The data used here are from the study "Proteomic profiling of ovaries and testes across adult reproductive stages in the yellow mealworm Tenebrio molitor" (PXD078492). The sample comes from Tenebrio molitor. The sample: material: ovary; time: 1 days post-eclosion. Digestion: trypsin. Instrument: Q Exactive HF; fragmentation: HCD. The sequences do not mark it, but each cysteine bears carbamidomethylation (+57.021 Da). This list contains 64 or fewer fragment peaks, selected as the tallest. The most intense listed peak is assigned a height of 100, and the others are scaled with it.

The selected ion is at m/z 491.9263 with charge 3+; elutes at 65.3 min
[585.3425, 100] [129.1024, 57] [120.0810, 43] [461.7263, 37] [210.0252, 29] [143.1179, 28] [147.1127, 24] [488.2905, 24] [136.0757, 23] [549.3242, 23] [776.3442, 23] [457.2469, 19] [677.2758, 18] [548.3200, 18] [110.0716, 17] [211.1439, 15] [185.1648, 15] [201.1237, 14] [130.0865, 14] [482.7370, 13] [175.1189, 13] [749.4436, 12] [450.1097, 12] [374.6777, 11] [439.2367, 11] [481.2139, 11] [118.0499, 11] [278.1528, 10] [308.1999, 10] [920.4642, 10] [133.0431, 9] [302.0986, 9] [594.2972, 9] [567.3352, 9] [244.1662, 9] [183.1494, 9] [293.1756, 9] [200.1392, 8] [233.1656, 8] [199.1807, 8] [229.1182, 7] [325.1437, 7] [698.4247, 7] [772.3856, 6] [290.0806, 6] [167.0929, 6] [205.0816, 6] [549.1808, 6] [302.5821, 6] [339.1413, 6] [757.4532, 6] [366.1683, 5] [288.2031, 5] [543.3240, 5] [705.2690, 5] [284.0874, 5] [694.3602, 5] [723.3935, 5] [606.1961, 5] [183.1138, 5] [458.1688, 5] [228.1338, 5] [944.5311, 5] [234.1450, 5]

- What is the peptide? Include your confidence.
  {"VKCECVIPPLMK": "99%"}

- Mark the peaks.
  129.1024: y1-H2O; 130.0865: y1-NH3; 133.0431: imm C(cam); 147.1127: y1; 211.1439: b2-NH3; 278.1528: y2; 293.1756: y5^2; 308.1999: internal-IPP; 339.1413: b5^2; 439.2367: internal-PPLM; 450.1097: internal-CEC; 488.2905: y4; 549.1808: internal-CECV; 585.3425: y5; 677.2758: b5; 698.4247: y6; 776.3442: b6

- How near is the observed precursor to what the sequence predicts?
  The theoretical value, m/z 491.9257, yields a relative error of +1.2 ppm.

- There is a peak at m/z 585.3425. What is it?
  Peak m/z 585.3425 -> y5: the last 5 residues (PPLMK), charge 1+.

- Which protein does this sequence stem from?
  VWFC domain-containing protein (GEV33_003482, A0A8J6LE50), residues 213 to 224.